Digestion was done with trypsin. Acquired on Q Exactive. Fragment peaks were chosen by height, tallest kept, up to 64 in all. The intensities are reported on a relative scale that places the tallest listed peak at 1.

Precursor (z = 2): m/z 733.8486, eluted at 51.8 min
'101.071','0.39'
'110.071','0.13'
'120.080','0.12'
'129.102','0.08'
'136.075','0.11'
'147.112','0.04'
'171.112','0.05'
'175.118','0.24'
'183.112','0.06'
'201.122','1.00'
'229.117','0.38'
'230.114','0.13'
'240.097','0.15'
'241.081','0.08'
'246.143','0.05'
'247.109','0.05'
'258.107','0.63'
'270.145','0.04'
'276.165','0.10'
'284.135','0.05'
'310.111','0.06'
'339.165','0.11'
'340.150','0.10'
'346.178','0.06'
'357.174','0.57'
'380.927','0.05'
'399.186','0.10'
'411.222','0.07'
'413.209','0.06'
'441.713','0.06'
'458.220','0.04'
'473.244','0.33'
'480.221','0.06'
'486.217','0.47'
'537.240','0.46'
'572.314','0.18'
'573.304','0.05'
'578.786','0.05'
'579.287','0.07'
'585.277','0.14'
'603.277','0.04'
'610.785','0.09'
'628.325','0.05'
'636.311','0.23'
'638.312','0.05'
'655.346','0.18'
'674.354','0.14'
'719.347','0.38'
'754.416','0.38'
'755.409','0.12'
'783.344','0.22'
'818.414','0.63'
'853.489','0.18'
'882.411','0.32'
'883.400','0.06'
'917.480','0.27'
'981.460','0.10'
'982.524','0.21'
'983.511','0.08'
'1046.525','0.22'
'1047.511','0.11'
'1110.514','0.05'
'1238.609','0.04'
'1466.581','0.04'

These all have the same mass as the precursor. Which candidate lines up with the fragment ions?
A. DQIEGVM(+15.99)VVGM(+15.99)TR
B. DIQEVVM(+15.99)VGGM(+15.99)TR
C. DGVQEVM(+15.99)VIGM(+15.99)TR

Which one? B, DIQEVVM(+15.99)VGGM(+15.99)TR. Matched b and y fragment ions: 8 for A, 13 for B and 3 for C.

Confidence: 99%
Fragment matches: imm(Q) = 101.071, y1 = 175.118, a2 = 201.122, b2 = 229.117, int. QE-CO = 230.114, int. QE-H2O = 240.097, int. VM(+15.99) = 247.109, int. QE = 258.107, y2 = 276.165, b3-H2O = 339.165, b3-NH3 = 340.150, int. VVM(+15.99) = 346.178, b3 = 357.174, y8++ = 441.713, a4 = 458.220, y5-CH4SO = 473.244, y4 = 480.221, b4 = 486.217, y5 = 537.240, y6-CH4SO = 572.314, b5 = 585.277, y11-H2O++ = 610.785, y6 = 636.311, y7-CH4SO = 719.347, y7 = 783.344, y8-CH4SO = 818.414, y8 = 882.411, y9-CH4SO = 917.480, y10-CH4SO = 1046.525, y10 = 1110.514